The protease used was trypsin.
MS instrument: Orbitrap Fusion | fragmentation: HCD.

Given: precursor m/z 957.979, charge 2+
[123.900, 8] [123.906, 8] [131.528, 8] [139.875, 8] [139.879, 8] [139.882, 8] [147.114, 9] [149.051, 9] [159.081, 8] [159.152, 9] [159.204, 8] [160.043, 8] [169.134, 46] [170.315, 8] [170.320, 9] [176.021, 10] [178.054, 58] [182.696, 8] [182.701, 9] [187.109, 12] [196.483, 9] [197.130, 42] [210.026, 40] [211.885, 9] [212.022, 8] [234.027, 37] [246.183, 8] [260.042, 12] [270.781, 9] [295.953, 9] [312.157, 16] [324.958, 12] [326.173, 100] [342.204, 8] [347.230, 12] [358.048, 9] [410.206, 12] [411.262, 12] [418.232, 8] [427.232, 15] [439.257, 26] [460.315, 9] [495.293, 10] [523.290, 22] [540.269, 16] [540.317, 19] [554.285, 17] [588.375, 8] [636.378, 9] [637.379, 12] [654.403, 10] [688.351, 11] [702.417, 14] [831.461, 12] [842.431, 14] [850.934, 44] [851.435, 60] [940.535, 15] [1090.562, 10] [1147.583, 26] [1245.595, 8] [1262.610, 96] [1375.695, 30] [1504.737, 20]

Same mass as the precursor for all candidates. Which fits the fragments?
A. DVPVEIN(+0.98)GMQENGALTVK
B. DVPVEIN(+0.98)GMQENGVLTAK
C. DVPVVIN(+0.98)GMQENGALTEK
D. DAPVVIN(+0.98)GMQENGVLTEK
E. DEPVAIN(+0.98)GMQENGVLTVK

DVPVEIN(+0.98)GMQENGALTVK, choice A. Ion types: b and y; matched: 16 for A, 13 for B, 4 for C, 1 for D and 4 for E.

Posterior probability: 99%
Assignments:
y1	147.114
a2	187.109
y2	246.183
b3	312.157
int PVE	326.173
int VEI	342.204
y3	347.230
int PVEI	439.257
y4	460.315
b5	540.269
int PVEIN(+0.98)	554.285
y6	588.375
y13++	688.351
y7	702.417
y8	831.461
y16++	850.934
y16++ iso1	851.435
y10	1090.562
y11	1147.583
y12-NH3	1245.595
y12	1262.610
y13	1375.695
y14	1504.737